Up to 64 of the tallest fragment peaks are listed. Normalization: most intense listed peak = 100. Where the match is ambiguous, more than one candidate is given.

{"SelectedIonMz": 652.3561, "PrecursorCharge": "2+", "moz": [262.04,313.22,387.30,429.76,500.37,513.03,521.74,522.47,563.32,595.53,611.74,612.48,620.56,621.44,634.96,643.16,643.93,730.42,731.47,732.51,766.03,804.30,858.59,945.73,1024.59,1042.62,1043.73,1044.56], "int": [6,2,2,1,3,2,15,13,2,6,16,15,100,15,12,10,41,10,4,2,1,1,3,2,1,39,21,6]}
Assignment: NM(ox)PSKTELIVR - confident
Theoretical neutral mass: 1302.6966 Da | Matched intensity: 38% | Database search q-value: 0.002 | From protein: Chromodomain-helicase-DNA-binding protein 4 (CHD4, Q14839) | Protein's organism: Homo sapiens | Neutral mass: 1302.698 Da | Stretches of unproven order: P3-S4, T6-E7, I9-R11
What each peak is: 387.30 -> y3+ +IVR | 500.37 -> y4+ +L | 730.42 -> y6+ +TE | 858.59 -> y7+ +K | 1042.62 -> y9+ +PS | 521.74 -> y9++ | 595.53 -> y10++ +M(ox) | 262.04 -> b2+ +NM(ox) | 612.48 -> y5-NH3+ | 1024.59 -> y9-H2O+ | 643.16 -> precursor-H2O++ | 731.47 -> y6+ 13C | 1043.73 -> y9+ 13C

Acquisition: This one is from Homo sapiens. Conditions of this sample: strain: MCF-7; material: cells; extract: immunoprecipitate, in-gel trypsin digest. The digest was prepared with trypsin. Expect fragment mass errors of up to 0.5 m/z.